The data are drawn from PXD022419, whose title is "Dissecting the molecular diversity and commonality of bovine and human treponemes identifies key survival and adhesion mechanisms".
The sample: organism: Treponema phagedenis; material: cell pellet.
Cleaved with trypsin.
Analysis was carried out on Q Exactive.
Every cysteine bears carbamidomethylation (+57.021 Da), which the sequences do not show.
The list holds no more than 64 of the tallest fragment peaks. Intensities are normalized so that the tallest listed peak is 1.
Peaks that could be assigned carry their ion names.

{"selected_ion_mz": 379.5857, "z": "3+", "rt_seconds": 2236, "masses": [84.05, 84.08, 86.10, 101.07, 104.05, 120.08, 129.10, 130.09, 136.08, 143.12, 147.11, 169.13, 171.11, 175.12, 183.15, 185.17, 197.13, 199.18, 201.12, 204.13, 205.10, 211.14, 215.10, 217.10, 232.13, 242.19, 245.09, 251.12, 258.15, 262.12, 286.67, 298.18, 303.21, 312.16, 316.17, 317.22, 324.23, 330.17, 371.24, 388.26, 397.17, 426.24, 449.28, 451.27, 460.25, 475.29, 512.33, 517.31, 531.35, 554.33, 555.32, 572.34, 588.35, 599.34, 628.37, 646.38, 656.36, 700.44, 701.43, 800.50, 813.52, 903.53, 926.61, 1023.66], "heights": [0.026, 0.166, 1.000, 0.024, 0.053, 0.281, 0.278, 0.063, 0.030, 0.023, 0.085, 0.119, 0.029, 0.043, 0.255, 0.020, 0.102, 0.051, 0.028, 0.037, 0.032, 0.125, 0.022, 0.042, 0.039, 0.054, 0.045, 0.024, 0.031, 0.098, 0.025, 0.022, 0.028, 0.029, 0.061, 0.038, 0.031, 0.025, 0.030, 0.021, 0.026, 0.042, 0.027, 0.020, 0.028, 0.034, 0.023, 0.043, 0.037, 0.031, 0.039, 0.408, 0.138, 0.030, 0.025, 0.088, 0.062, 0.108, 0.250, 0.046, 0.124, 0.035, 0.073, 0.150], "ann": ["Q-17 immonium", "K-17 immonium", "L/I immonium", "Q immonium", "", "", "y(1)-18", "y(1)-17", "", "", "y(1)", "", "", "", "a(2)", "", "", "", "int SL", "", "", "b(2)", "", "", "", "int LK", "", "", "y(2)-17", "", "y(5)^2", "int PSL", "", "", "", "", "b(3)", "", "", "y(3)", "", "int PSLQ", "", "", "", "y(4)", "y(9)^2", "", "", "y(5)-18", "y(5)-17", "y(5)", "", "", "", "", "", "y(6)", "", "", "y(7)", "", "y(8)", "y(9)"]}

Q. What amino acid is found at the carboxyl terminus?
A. Lysine, K.

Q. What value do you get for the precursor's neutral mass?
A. 1135.735 Da, calculated as (m/z − 1.00728) × 3.

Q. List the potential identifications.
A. IPILKPSLQK (99%)